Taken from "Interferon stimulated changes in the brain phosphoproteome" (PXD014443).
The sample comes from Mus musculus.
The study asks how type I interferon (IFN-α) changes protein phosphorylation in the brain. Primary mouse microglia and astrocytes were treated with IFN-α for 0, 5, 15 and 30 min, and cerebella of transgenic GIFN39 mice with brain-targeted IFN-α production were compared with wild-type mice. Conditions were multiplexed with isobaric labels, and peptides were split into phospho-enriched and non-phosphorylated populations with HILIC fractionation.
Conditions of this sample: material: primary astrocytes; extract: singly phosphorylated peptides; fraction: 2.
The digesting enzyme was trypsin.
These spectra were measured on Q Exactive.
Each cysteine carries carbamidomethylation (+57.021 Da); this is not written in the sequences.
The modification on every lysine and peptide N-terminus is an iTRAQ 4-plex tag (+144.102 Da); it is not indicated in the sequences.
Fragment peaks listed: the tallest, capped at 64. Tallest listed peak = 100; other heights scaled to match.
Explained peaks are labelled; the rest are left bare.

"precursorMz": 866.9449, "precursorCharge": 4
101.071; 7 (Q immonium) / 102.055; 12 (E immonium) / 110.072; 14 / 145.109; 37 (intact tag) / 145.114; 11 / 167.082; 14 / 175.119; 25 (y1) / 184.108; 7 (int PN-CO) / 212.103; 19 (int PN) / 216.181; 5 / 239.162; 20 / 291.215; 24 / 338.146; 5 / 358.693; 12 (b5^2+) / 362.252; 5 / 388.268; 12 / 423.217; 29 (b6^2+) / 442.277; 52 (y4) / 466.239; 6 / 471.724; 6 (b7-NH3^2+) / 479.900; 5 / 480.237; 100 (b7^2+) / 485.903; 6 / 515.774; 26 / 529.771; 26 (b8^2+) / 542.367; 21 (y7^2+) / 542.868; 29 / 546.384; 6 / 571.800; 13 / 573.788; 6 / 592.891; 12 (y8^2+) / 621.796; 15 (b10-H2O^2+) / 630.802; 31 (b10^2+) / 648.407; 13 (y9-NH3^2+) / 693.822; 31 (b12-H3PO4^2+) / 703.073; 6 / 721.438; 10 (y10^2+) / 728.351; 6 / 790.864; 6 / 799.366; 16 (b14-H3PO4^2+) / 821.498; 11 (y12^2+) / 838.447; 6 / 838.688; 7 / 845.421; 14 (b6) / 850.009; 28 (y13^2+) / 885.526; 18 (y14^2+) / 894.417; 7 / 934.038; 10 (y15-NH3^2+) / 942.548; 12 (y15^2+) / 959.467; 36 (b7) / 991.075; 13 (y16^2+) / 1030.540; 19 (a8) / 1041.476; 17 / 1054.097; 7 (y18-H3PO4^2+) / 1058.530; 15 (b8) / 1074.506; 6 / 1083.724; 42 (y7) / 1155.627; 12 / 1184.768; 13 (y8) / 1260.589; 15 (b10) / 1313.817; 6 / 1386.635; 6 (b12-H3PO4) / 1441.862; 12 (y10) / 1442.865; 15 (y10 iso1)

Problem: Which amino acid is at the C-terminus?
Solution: R, that is, arginine.

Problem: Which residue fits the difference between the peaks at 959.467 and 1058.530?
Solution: For a gap of 99.063, the match is valine (V), with residue mass 99.068.

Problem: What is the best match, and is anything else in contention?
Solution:
1. ANRTEENVSDGS(ph)PNAGTVEQTPKKPGLR [confident, 99%]

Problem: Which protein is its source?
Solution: Cyclin-dependent kinase inhibitor 1B (Cdkn1b, P46414), residues 167 to 194.

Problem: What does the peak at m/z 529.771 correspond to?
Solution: The m/z 529.771 peak is b8^2+, meaning the first 8 residues (ANRTEENV), charge 2+.